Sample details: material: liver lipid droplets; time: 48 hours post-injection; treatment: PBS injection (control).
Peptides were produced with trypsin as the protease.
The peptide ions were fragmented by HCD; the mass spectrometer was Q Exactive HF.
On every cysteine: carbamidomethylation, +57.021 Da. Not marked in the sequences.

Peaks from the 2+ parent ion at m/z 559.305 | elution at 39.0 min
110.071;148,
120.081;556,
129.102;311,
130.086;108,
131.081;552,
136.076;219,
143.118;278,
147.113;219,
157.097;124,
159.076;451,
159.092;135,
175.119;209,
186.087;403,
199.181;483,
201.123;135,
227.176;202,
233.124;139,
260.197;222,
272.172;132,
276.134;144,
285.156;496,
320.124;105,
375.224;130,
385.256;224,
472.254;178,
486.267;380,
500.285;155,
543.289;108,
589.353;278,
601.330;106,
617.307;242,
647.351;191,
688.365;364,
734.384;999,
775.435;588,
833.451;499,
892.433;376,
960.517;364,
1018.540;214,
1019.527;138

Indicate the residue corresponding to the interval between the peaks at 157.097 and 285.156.
The distance between the peaks is 128.059, which fits the residue mass of glutamine (Q), 128.059.

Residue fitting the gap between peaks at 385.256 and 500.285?
With a residue mass of 115.027, aspartate (D) matches the gap of 115.029.

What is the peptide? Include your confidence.
VGQVSFDLPR [0.99]

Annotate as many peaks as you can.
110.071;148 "none",
120.081;556 "immonium F",
129.102;311 "a_2",
130.086;108 "none",
131.081;552 "none",
136.076;219 "none",
143.118;278 "none",
147.113;219 "none",
157.097;124 "b_2",
159.076;451 "none",
159.092;135 "none",
175.119;209 "y_1",
186.087;403 "none",
199.181;483 "none",
201.123;135 "none",
227.176;202 "none",
233.124;139 "none",
260.197;222 "none",
272.172;132 "y_2",
276.134;144 "none",
285.156;496 "b_3",
320.124;105 "none",
375.224;130 "none",
385.256;224 "y_3",
472.254;178 "y_8-H2O++",
486.267;380 "none",
500.285;155 "y_4",
543.289;108 "none",
589.353;278 "none",
601.330;106 "none",
617.307;242 "none",
647.351;191 "y_5",
688.365;364 "none",
734.384;999 "y_6",
775.435;588 "none",
833.451;499 "y_7",
892.433;376 "none",
960.517;364 "none",
1018.540;214 "y_9",
1019.527;138 "none"

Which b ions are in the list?
b2 and b3.

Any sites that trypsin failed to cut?
It has none.

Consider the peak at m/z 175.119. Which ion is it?
The signal at m/z 175.119 corresponds to y_1, namely the last residue (R), charge 1+.